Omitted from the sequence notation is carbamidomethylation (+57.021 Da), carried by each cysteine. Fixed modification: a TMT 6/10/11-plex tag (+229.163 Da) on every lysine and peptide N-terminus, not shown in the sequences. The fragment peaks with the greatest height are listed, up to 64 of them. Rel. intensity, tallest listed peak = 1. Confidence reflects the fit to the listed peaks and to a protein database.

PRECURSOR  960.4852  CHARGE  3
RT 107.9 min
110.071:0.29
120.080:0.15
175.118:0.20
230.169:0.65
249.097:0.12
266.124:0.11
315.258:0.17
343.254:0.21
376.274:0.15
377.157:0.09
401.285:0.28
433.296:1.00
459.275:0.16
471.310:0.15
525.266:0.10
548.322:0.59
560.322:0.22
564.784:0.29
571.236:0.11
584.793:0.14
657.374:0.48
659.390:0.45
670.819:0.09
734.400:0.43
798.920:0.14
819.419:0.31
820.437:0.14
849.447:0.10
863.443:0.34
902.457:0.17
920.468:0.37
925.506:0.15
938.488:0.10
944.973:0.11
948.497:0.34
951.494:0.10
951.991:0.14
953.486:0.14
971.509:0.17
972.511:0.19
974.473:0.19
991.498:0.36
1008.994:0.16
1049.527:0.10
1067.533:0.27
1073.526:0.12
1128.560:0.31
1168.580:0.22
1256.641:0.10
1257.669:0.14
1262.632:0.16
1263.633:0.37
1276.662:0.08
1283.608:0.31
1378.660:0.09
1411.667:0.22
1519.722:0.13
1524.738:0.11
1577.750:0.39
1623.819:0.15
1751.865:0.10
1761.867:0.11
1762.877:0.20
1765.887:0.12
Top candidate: TQTVCTFTN[Deamidated]GALVQHQEWDGK
How sure: 0.99
Elemental formula: C120[13C]8H197N31[15N]2O40S
Theoretical neutral mass: 2878.4325 Da
Mass error: +0.4 ppm
Matched intensity: 61%
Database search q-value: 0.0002
Measured neutral mass: 2878.434 Da
Residues the ladder does not order: T1-Q2, G10-A11
Peak labels: 110.07 = imm. H; 120.08 = imm. F; 230.17 = intact tag; 266.12 = internal QH; 376.27 = y1; 433.30 = y2; 459.28 = b2; 548.32 = y3; 560.32 = b3; 564.78 = y7++; 659.39 = b4; 734.40 = y4; 798.92 = y12++; 819.42 = b5; 863.44 = y5; 902.46 = b6-H2O; 920.47 = b6; 944.97 = b15++; 974.47 = y6-NH3; 991.50 = y6; 1008.99 = b16++; 1049.53 = b7-H2O; 1067.53 = b7; 1073.53 = b17++; 1128.56 = y7; 1168.58 = b8; 1283.61 = b9; 1411.67 = b11; 1524.74 = b12; 1623.82 = b13; 1751.87 = b14

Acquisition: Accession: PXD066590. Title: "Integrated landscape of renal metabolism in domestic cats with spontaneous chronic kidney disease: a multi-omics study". Origin (species): Felis catus. The sample: material: kidney cortex. Digestion protease: trypsin. The spectra were recorded on Orbitrap Fusion Lumos.